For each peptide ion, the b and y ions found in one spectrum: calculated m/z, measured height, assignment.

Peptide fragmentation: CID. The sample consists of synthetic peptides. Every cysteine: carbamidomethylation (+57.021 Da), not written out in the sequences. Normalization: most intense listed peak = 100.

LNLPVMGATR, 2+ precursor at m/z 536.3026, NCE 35
175.12 1 y1
228.13 33 b2
268.14 1 y5(2+)
276.17 2 y2
317.67 1 y6(2+)
341.22 25 b3
347.20 1 y3
366.20 5 y7(2+)
404.23 9 y4
422.74 20 y8(2+)
438.27 1 b4
479.76 1 y9(2+)
634.33 4 y6
668.38 4 b6
725.40 1 b7
731.39 100 y7
796.44 1 b8
844.47 19 y8
897.49 1 b9
958.51 1 y9

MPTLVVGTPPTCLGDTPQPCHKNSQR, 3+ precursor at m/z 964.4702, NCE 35
303.18 1 y2
330.15 2 b3
385.21 1 y6(2+)
390.21 2 y3
443.23 1 b4
465.22 1 y7(2+)
504.25 2 y4
513.75 3 y8(2+)
542.30 10 b5
626.30 6 y10(2+)
632.35 2 y5
641.37 14 b6
676.83 18 y11(2+)
698.39 8 b7
734.34 3 y12(2+)
762.85 6 y13(2+)
769.41 9 y6
799.44 18 b8
819.39 4 y14(2+)
899.41 9 y15(2+)
929.44 18 y7
949.93 19 y16(2+)
993.54 3 b10
998.46 10 y17(2+)
1026.49 5 y8
1046.99 99 y18(2+)
1094.59 8 b11
1097.51 20 y19(2+)
1126.02 100 y20(2+)
1130.53 10 b21(2+)
1154.55 5 y9
1175.55 88 y21(2+)
1194.58 6 b22(2+)
1225.09 22 y22(2+)
1251.60 9 b23(2+)
1251.60 9 y10
1254.62 2 b12
1281.63 11 y23(2+)
1295.12 6 b24(2+)
1332.16 19 y24(2+)
1352.65 9 y11
1359.15 6 b25(2+)
1367.71 3 b13
1380.68 6 y25(2+)
1467.68 1 y12
1524.70 1 y13
1539.75 3 b15
1640.80 1 b16
1737.85 1 b17
1797.81 1 y15
1865.91 1 b18

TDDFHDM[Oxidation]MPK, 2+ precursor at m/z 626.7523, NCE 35
217.08 7 b2
244.17 27 y2
319.14 1 y5(2+)
332.11 24 b3
366.14 1 b6(2+)
375.21 9 y3
387.67 22 y6(2+)
461.20 44 y7(2+)
479.18 10 b4
505.17 2 b8(2+)
518.71 100 y8(2+)
522.24 56 y4
553.70 6 b9(2+)
576.23 22 y9(2+)
616.24 19 b5
637.27 32 y5
731.26 42 b6
774.33 52 y6
878.30 8 b7
921.40 15 y7
1009.34 33 b8
1036.42 9 y8
1106.39 3 b9
1151.45 1 y9

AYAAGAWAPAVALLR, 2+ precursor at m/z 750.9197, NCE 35
235.11 2 b2
288.20 2 y2
306.14 8 b3
377.18 5 b4
401.29 3 y3
434.20 9 b5
472.32 10 y4
498.80 1 y9(2+)
505.24 35 b6
534.32 1 y10(2+)
562.83 1 y11(2+)
571.39 2 y5
598.35 4 y12(2+)
633.87 8 y13(2+)
642.43 1 y6
691.32 54 b7
715.40 1 y14(2+)
739.48 100 y7
762.36 24 b8
810.52 91 y8
859.41 1 b9
930.45 1 b10
996.60 99 y9
1029.52 6 b11
1067.64 14 y10
1100.55 2 b12
1124.66 27 y11
1195.69 7 y12
1213.64 1 b13
1266.73 1 y13
1326.72 2 b14

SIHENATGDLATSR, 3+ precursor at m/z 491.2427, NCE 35
175.12 3 y1
182.10 1 y3(2+)
201.12 2 b2
217.62 1 y4(2+)
234.12 1 b4(2+)
262.15 9 y2
274.16 7 y5(2+)
291.14 1 b5(2+)
326.66 1 b6(2+)
331.68 3 y6(2+)
338.18 2 b3
360.19 5 y7(2+)
363.20 66 y3
377.18 14 b7(2+)
405.69 3 b8(2+)
410.71 9 y8(2+)
434.24 100 y4
446.23 2 y9(2+)
463.20 35 b9(2+)
467.22 2 b4
503.25 1 y10(2+)
519.75 94 b10(2+)
547.32 26 y5
555.26 55 b11(2+)
567.77 1 y11(2+)
581.27 1 b5
605.79 13 b12(2+)
636.30 4 y12(2+)
649.30 4 b13(2+)
652.30 9 b6
662.35 6 y6
719.37 15 y7
753.35 6 b7
810.37 4 b8
820.42 1 y8
891.45 1 y9
925.40 15 b9
1038.49 1 b10
1109.52 1 b11

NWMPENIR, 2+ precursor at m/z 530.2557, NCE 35
175.12 1 y1
266.15 1 y4(2+)
288.20 1 y2
301.13 51 b2
314.67 2 y5(2+)
380.19 3 y6(2+)
402.25 1 y3
432.17 48 b3
473.23 5 y7(2+)
628.34 100 y5
759.38 68 y6
772.31 1 b6
885.39 1 b7
945.46 1 y7

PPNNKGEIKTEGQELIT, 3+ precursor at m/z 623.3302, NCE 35
195.11 1 b2
233.15 5 y2
276.15 1 b5(2+)
309.16 1 b3
346.23 1 y3
369.18 1 b7(2+)
423.20 1 b4
425.72 4 b8(2+)
475.28 1 y4
489.77 4 b9(2+)
540.30 46 b10(2+)
551.29 2 b5
566.32 11 y10(2+)
603.33 5 y5
604.82 5 b11(2+)
608.32 3 b6
633.33 2 b12(2+)
659.35 1 y12(2+)
660.36 1 y6
697.36 5 b13(2+)
723.40 1 y13(2+)
737.36 3 b7
761.88 26 b14(2+)
780.42 1 y14(2+)
789.40 1 y7
818.42 100 b15(2+)
837.44 1 y15(2+)
850.44 2 b8
874.96 100 b16(2+)
885.97 1 y16(2+)
890.45 1 y8
978.54 1 b9
1018.54 1 y9
1079.58 1 b10
1131.63 1 y10
1208.63 1 b11

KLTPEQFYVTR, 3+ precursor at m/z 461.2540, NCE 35
172.12 1 b3(2+)
175.12 10 y1
188.12 3 y3(2+)
242.19 9 b2
269.65 26 y4(2+)
276.17 29 y2
285.17 5 b5(2+)
343.19 83 y5(2+)
343.23 83 b3
349.20 33 b6(2+)
375.24 92 y3
407.22 17 y6(2+)
422.73 46 b7(2+)
440.29 5 b4
471.74 1 y7(2+)
504.26 49 b8(2+)
520.26 32 y8(2+)
538.30 100 y4
553.80 17 b9(2+)
569.33 29 b5
570.79 17 y9(2+)
604.32 5 b10(2+)
627.33 3 y10(2+)
685.37 60 y5
697.39 73 b6
813.43 2 y6
844.46 20 b7
1007.52 2 b8